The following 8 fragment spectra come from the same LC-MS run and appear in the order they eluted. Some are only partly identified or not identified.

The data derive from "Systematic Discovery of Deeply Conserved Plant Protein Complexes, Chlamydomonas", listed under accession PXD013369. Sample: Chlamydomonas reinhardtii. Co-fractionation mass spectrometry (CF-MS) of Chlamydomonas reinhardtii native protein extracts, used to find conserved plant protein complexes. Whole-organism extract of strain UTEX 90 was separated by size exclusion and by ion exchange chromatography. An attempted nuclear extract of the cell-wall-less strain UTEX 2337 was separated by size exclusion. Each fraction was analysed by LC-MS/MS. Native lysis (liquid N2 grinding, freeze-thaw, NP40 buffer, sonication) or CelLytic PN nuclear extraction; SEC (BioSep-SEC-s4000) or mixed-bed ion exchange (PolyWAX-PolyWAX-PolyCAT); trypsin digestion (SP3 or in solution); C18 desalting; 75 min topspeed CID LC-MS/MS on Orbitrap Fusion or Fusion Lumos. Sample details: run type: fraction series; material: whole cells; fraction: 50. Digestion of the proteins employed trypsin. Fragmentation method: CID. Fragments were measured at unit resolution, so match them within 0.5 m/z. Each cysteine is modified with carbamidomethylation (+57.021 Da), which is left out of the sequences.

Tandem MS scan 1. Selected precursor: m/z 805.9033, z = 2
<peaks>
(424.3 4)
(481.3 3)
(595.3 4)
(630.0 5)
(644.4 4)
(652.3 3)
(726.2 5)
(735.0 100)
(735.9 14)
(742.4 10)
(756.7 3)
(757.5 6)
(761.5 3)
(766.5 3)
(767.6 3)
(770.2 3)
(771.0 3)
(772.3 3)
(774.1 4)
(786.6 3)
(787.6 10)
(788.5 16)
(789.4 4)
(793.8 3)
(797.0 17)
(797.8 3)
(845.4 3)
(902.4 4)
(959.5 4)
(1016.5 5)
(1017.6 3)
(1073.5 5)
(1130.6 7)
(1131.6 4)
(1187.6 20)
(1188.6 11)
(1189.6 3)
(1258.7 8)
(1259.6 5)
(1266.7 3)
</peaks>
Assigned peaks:
644.4: y8
788.5: y10 +GS
845.4: y11 +G
902.4: y12 +G
959.5: y13 +G
1016.5: y14 +G
1073.5: y15 +G
1130.6: y16 +G
1187.6: y17 +G
1258.7: y18 +A
630.0: y18++
735.0: y20++ +PI
424.3: b5
481.3: b6 +G
595.3: b8 +GG
652.3: b9 +G
766.5: b11 +GG
1266.7: b19
797.0: prec-H2O++
789.4: y10 isotope
1017.6: y14 isotope
1131.6: y16 isotope
1188.6: y17 isotope
1259.6: y18 isotope
First choice: AAPIAGGGGGGGGSGGGGAGLR
Confidence: 0.99
Modifications: none
Calculated mass: 1609.7921 Da
Protein's organism: Chlamydomonas reinhardtii

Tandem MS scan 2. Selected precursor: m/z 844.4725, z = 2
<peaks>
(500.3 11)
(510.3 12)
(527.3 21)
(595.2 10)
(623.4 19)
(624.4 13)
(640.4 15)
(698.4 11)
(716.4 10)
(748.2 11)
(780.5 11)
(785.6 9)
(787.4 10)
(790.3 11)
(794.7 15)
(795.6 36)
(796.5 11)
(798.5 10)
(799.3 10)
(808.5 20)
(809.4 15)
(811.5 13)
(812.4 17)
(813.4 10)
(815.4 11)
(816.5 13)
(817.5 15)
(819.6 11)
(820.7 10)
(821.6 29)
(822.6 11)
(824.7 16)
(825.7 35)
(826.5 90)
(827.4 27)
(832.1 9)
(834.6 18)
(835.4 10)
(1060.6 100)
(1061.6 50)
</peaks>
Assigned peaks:
821.6: y9
1060.6: y12 +PAA
595.2: y13++ +K
500.3: b5
822.6: y9 isotope
1061.6: y12 isotope
First choice: AEEVAKPAAPAPAPVAAK
Confidence: 0.90
Modifications: none
Calculated mass: 1686.9305 Da
Protein's organism: Chlamydomonas reinhardtii

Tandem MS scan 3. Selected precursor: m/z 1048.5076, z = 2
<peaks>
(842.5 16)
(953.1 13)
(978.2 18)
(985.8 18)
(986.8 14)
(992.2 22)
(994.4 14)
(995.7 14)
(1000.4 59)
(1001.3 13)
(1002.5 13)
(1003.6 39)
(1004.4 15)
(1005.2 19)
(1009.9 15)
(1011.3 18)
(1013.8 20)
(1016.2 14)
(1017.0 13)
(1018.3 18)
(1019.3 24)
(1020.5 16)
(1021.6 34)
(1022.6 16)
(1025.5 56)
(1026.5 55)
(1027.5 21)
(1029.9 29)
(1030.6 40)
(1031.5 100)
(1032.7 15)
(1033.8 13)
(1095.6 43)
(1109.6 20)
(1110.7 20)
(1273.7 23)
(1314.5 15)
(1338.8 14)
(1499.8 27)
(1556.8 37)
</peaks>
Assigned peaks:
1025.5: y13
1314.5: y16 +TST
842.5: y21++
1109.6: y14-NH3
First choice: AAAGAAGAGPSTSTPGAGAAGSGPGAR
Confidence: 0.60

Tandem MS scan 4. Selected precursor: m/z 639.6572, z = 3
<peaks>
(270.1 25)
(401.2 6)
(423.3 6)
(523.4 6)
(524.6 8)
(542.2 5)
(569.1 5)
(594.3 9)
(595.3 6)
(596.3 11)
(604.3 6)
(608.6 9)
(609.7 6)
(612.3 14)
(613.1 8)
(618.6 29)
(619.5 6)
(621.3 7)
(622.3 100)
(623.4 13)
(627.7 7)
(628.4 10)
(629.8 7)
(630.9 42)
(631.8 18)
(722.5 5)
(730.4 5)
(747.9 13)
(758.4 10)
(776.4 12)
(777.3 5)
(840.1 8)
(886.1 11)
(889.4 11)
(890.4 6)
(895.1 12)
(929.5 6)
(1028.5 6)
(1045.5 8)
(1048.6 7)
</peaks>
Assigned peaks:
423.3: y3 +FEK
776.4: y6 +HTD
889.4: y7 +I
1045.5: y9 +GV
523.4: y9++
594.3: y11++ +AA
895.1: y17++
730.4: b7
401.2: b8++ +A
929.5: b10 +AG
1028.5: b11 +V
747.9: b15++
621.3: y5-H2O
622.3: y5-NH3
758.4: y6-H2O
630.9: b13-H2O++
886.1: b17++ or y17-H2O++
623.4: y5-NH3 isotope
777.3: y6 isotope
890.4: y7 isotope
First choice: KGM[+15.9949]TAPQAAGVIHTDFEK
Confidence: 0.99
Modifications: oxidation on M3
Calculated mass: 1915.9462 Da
Protein's organism: Chlamydomonas reinhardtii

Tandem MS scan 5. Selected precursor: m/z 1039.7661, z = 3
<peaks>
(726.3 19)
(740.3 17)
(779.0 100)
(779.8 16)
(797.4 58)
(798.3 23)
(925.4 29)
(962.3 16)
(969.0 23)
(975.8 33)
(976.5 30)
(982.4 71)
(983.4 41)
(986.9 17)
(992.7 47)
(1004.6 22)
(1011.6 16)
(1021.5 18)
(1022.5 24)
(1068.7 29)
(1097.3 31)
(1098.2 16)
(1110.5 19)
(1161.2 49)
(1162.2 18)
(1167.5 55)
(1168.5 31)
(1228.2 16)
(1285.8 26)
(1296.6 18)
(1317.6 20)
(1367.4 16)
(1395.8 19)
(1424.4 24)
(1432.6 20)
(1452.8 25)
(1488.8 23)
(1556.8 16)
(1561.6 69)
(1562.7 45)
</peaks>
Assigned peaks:
740.3: y8
797.4: y9 +G
925.4: y11 +GA
982.4: y12 +G
1110.5: y14 +GA
1167.5: y15 +G
1296.6: y16 +E
1556.8: y18 +PY
779.0: y18++
1228.2: y25++
1285.8: y26++ +D
1367.4: y27++ +Y
1395.8: y28++ +G
1424.4: y29++ +G
1452.8: y30++ +G
969.0: y30+++
992.7: y31+++ +A
1317.6: b13
1432.6: b14 +D
1561.6: b15 +E
975.8: b18++ +PYE
1004.6: b19++ +G
1068.7: b21++ +GA
1097.3: b22++ +G
1161.2: b24++ +GA
798.3: y9 isotope
983.4: y12 isotope
1168.5: y15 isotope
1562.7: b15 isotope
First choice: AAAGGGYDDRYGYDEPYEGGAGGAGGGGGYSSR
Confidence: 0.99
Modifications: none
Calculated mass: 3116.2769 Da
Protein's organism: Chlamydomonas reinhardtii

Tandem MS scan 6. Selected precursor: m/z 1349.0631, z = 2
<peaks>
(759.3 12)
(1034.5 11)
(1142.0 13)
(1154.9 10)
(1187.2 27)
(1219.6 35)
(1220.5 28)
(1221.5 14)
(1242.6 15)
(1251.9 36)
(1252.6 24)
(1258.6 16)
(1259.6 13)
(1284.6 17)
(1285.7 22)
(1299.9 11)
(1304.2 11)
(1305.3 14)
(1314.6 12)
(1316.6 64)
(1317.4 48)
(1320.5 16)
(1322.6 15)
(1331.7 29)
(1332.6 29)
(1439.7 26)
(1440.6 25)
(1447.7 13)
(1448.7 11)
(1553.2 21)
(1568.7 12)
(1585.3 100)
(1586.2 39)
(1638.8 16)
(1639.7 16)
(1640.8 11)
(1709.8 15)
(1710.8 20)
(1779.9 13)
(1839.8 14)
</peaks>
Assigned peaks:
759.3: y6
1219.6: y9 +WNC
1439.7: y11 +GY
1638.8: y13 +AQ
1709.8: y14 +A
1258.6: b11
1220.5: y9 isotope
1259.6: b11 isotope
1440.6: y11 isotope
1639.7: y13 isotope
First choice: HYDDKEAEAAQGYWNCPCVPMR
Confidence: 0.60

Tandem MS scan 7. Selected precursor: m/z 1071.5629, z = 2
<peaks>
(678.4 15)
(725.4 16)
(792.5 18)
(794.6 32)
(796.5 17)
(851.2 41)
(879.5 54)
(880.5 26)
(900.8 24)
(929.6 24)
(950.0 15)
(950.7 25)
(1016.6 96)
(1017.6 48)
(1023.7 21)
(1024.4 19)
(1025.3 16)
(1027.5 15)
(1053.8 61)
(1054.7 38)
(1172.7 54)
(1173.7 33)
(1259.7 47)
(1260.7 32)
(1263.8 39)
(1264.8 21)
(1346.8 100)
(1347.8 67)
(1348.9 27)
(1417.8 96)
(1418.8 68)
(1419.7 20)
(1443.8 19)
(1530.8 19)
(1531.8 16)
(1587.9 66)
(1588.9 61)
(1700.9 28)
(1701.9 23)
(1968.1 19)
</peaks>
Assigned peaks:
678.4: y6
792.5: y7 +N
879.5: y8 +S
1016.6: y9 +H
1172.7: y11 +GV
1259.7: y12 +S
1346.8: y13 +S
1417.8: y14 +A
1530.8: y15 +L
1587.9: y16 +G
794.6: y16++
1700.9: y17 +L
851.2: y17++
900.8: y18++ +V
950.0: y19++ +V
725.4: b8
796.5: b9 +A
1027.5: b12 +SSG
1263.8: b14 +VH
1968.1: b21
880.5: y8 isotope
1017.6: y9 isotope
1173.7: y11 isotope
1260.7: y12 isotope
1264.8: b14 isotope
1347.8: y13 isotope
1418.8: y14 isotope
1531.8: y15 isotope
1588.9: y16 isotope
1701.9: y17 isotope
First choice: AGDVVLGLASSGVHSNGFSLVR
Confidence: 0.90
Modifications: none
Calculated mass: 2141.1229 Da
Protein's organism: Chlamydomonas reinhardtii

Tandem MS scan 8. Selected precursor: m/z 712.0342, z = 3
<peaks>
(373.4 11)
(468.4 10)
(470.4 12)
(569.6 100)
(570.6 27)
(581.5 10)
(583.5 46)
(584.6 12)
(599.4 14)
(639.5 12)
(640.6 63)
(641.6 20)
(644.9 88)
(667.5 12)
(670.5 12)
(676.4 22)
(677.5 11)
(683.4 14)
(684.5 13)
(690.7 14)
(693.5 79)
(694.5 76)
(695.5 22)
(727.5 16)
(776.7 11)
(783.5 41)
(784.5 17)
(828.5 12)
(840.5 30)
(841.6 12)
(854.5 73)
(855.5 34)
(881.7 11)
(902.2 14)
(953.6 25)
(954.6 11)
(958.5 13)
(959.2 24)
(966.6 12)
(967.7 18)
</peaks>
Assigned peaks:
583.5: y5
670.5: y6 +S
727.5: y7 +G
828.5: y8 +T
644.9: y12++
967.7: y18++
584.6: y5 isotope
First choice: TVITATQMLESMTGSPLPTR
Confidence: 0.90
Modifications: none
Calculated mass: 2133.0810 Da
Protein's organism: Chlamydomonas reinhardtii